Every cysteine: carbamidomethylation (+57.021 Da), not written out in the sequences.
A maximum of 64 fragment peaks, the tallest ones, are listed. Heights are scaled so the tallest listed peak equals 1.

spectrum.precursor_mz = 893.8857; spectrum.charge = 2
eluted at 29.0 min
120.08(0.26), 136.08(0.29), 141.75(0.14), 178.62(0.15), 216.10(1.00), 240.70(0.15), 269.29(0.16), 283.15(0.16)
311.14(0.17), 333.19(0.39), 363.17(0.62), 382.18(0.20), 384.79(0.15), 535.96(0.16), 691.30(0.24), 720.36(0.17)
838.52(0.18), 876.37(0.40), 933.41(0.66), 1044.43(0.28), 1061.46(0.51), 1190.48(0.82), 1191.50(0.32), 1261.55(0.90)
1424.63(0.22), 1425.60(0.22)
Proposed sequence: TNFYAEQGGQENDTGR
Estimated probability: 0.99
Calculated mass: 1785.7554 Da
Error: +0.8 ppm
Bonds covered: 8 of 15
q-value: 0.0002
Protein match: Alanine--tRNA ligase (ALA1, Q2TZ34)
Location: 518-533
Protein's organism: Aspergillus oryzae
Stretches of unproven order: T1-N2, A5-E6, G9-Q10, E11-D13, T14-R16
Fragment assignments: 120.08 (imm F); 136.08 (imm Y); 216.10 (b2); 283.15 (FY-CO internal); 311.14 (FY internal); 333.19 (y3); 363.17 (b3); 382.18 (FYA internal); 691.30 (y6); 876.37 (y8); 933.41 (y9); 1044.43 (y10-NH3); 1061.46 (y10); 1261.55 (y12)

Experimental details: Organisms in this study: Lathyrus oleraceus and Aspergillus oryzae RIB40. Aqueous extracts of colonized peas; SDC lysis, TCEP/CAA reduction-alkylation, Lys-C/trypsin digestion, C18 cleanup; nanoLC C18 85 min gradient, Orbitrap Exploris 480 DDA HCD, technical triplicates. The sample: material: aqueous extract of colonized pea; time: 7 days; medium: whole yellow pea (solid-state fermentation). Proteolysis was carried out with trypsin. Measurements were performed with Orbitrap Exploris 480 as the instrument.